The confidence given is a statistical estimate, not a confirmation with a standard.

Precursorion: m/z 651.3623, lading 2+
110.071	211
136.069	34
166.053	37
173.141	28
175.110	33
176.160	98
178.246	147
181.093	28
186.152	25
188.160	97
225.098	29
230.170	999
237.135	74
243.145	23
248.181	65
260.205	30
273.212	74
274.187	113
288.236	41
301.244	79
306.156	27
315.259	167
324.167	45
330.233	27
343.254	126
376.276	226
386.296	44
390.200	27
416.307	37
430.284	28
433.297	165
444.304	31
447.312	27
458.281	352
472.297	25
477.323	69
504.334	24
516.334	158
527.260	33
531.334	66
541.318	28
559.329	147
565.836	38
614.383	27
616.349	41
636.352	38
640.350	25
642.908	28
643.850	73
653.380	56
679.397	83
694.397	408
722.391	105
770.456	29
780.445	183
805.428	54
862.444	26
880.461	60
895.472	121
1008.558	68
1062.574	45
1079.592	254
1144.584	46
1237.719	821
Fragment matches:
y1: 376.276
y2: 433.297
b1: 343.254
b2: 458.281
b3: 559.329
b4: 722.391
y3-CH4SO: 516.334
y4-CH4SO: 679.397
y5-CH4SO: 780.445
y6-CH4SO: 895.472
b3-H2O: 541.318
b5-CH4SO: 805.428
a1: 315.259
a2: 430.284
a3: 531.334
a4: 694.397
tag ion: 230.170
Call: (tmt)-LDTYM(ox)GK(tmt) [high]
PTMs: a TMT 6/10/11-plex tag on the N-terminus, oxidation on M5 and a TMT 6/10/11-plex tag on K7
Formula: C52[13C]8H98N10[15N]2O17S
Theoretical neutral mass: 1300.7103 Da
Precursor error: -0.2 ppm
Share of listed intensity explained: 50%
Observed mass: 1300.710 Da
Order not fixed by the main ion series: none

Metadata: Source organism: Homo sapiens. The study measures time-resolved protein secretion of the hepatocyte cell lines HepG2 and HepaRG after acute-phase stimulation with IL1b or IL6, using short serum-free collection windows over several days. It also tests ADAM and matrix metalloprotease inhibitors, such as TAPI-0, for their effect on cell surface shedding. Samples were multiplexed with TMT labels. The sample: material: secretome (cell culture supernatant). Proteins were proteolysed with trypsin. Acquired on Q Exactive.